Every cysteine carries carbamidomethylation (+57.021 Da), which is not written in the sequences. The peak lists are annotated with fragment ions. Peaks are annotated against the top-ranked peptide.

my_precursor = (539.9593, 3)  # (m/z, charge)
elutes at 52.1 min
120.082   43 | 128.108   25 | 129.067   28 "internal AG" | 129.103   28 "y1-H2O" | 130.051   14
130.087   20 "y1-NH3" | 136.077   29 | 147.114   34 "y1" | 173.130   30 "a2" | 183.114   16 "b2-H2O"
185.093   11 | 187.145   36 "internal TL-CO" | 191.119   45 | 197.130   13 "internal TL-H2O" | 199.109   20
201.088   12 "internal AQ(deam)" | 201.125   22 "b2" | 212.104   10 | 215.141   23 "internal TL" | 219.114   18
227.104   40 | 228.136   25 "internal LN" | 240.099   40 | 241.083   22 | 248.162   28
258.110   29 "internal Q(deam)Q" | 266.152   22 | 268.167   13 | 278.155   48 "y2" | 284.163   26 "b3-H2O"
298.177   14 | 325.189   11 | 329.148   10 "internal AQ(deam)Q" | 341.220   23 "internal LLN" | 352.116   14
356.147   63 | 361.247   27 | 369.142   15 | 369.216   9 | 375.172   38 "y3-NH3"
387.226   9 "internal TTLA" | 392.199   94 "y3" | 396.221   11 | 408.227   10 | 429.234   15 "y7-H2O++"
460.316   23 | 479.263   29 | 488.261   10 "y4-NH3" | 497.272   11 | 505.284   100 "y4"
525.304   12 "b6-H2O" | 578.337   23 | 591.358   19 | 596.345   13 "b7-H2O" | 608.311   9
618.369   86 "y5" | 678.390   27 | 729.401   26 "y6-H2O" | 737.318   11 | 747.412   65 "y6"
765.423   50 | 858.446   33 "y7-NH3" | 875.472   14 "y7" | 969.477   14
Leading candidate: VTTLAGAQ(deam)QELLNMK
Match probability: 95%
Mods: deamidation on Q8
Molecular formula: C69H120N18O24S
Theoretical neutral mass: 1616.8444 Da
Mass error: +7.2 ppm
Share of listed intensity explained: 55%
Cleavages seen: 8 of 14
Protein match: Coiled-coil domain-containing protein 107 (CCDC107, Q8WV48)
Location: 138-152
Protein's organism: Homo sapiens
Order not fixed by the main ion series: V1-T2, T3-Q8

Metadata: Source organism: Homo sapiens. enzyme=trypsin. Spectra were acquired by HCD fragmentation.